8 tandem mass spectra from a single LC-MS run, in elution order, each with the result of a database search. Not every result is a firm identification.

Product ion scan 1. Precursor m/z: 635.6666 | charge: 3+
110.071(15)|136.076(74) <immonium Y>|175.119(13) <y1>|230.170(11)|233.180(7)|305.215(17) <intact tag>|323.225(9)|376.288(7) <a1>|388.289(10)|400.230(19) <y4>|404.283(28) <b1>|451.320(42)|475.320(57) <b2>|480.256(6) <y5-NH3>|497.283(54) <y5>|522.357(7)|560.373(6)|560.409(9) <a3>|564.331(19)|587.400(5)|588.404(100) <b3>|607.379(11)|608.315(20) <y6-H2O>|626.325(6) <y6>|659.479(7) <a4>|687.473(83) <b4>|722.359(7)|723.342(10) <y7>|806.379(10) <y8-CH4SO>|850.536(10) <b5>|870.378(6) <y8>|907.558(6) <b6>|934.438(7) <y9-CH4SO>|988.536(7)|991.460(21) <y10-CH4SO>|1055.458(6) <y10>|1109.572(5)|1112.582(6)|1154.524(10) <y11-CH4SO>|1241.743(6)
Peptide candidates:
1) [TMTpro]-VALVYGQM[Oxidation]N[Ammonia-loss]EPPGAR (confidence 0.55)
2) [TMTpro]-VALVYGQ[Ammonia-loss]M[Oxidation]NEPPGAR (confidence 0.15)
3) anything else (confidence 0.30)
Localization is not certain.
Measured neutral mass: 1903.978 Da

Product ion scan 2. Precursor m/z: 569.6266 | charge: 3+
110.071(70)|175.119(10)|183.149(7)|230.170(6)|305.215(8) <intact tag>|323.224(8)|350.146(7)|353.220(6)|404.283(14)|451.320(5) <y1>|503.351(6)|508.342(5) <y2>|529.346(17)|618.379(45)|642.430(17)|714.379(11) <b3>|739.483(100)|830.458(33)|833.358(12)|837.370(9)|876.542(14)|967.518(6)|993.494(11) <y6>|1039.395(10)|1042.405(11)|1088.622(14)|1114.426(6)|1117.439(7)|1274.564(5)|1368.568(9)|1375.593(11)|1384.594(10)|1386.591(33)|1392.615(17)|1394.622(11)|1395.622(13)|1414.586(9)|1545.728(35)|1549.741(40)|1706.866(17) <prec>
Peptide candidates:
1) [TMTpro]-FFDANYDGK[TMTpro], carrying a sodium ion in place of a proton (+21.982 Da) at an undetermined site (confidence 0.30)
2) anything else (confidence 0.70)
Measured neutral mass: 1705.858 Da

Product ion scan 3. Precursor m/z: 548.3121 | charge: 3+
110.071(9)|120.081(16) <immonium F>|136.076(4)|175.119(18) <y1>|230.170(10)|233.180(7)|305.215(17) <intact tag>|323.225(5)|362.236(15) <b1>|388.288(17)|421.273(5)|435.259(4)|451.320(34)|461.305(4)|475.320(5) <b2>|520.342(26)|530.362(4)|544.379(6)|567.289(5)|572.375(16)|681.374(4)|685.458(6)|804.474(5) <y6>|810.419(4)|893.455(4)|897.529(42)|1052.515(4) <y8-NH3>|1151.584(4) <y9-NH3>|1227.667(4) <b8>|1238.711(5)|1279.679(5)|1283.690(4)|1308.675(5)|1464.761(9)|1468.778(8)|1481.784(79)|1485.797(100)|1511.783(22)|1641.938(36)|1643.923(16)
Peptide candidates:
1) [TMTpro]-GIVNEQFLLQR + a sodium ion in place of a proton (+21.982 Da) (site open) (confidence 0.40)
2) anything else (confidence 0.60)
Measured neutral mass: 1641.914 Da

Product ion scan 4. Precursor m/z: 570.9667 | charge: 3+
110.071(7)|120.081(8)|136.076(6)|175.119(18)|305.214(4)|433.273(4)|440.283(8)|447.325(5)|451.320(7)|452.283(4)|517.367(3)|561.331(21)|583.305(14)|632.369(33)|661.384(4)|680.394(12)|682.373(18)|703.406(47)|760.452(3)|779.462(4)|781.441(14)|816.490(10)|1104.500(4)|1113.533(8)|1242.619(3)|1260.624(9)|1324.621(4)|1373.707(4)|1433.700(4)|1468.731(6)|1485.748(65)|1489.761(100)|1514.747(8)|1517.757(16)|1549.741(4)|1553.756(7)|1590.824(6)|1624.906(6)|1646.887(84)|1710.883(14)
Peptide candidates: unassigned
Measured neutral mass: 1709.878 Da

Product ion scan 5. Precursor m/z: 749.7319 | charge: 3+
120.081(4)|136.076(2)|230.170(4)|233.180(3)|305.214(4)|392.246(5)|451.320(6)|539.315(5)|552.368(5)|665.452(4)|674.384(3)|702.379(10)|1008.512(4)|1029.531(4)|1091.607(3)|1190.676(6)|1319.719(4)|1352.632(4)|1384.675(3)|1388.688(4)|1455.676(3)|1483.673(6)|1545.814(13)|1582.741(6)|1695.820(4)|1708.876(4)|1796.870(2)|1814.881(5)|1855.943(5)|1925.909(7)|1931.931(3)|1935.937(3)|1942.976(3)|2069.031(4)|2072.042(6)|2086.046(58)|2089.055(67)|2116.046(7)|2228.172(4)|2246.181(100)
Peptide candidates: no peptide assigned
Measured neutral mass: 2246.174 Da

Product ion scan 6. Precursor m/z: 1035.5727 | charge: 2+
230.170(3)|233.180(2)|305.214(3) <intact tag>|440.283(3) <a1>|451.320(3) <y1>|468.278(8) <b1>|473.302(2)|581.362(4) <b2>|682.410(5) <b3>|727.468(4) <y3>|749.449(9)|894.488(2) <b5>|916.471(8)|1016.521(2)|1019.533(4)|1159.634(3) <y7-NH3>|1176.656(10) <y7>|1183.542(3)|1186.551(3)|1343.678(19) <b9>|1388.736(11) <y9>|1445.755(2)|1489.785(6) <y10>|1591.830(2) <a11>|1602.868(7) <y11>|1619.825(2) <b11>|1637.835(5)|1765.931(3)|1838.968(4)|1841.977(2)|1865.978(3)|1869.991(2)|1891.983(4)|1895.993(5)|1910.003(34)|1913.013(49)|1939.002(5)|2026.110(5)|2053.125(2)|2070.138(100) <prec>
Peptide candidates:
1) [TMTpro]-YITPDQLADLYK[TMTpro] with a sodium ion in place of a proton (+21.982 Da); the site is not settled (confidence 0.90)
Measured neutral mass: 2069.131 Da

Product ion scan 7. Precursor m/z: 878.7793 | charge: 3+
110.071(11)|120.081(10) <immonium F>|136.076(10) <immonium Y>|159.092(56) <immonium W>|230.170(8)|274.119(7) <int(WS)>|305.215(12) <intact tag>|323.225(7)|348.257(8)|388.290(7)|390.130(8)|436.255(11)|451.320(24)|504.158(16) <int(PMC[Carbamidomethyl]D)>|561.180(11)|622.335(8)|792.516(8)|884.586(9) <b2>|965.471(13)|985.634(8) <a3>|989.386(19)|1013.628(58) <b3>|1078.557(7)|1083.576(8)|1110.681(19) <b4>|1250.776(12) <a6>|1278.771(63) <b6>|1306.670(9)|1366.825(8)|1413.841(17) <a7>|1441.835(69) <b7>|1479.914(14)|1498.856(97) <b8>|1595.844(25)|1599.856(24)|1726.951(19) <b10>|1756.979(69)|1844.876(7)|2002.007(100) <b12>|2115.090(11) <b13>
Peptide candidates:
1) [TMTpro]-FK[TMTpro]EPPAYGPMC[Carbamidomethyl]DILWSD (confidence 0.99)
PTMs: a TMTpro tag on the N-terminus, a TMTpro tag on K2 and carbamidomethylation on C11 | Error: +0.2 ppm | Intensity explained: 65% | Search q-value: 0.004 | Protein's organism: Rattus norvegicus | Measured neutral mass: 2633.316 Da

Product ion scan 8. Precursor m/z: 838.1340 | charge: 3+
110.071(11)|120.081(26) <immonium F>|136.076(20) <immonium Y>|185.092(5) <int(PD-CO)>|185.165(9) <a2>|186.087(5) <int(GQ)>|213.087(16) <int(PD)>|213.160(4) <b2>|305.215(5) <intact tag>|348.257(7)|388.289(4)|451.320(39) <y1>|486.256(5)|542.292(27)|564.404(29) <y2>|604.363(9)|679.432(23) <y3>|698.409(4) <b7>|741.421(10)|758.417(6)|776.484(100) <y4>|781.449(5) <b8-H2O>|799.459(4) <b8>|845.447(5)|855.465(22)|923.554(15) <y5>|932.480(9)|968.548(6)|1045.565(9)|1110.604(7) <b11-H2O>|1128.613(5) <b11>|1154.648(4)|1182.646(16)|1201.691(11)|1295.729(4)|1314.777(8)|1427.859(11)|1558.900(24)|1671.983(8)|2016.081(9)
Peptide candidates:
1) LVDGSLLTLDTYLGQFPDIK[TMTpro] (confidence 0.90)
PTMs: a TMTpro tag on K20 | Error: +0.2 ppm | Intensity explained: 59% | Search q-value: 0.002 | Protein's organism: Rattus norvegicus | Measured neutral mass: 2511.380 Da

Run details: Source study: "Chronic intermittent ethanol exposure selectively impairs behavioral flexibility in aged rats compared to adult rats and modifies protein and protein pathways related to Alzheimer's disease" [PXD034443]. The sample analysed here came from Rattus norvegicus. Experimental condition: material: hippocampus; time: aged (70 weeks old at start); tmt mix: ethanol gavage and water gavage rats; fraction: 7. Proteins were subjected to digestion with trypsin. Data were collected on Q Exactive HF.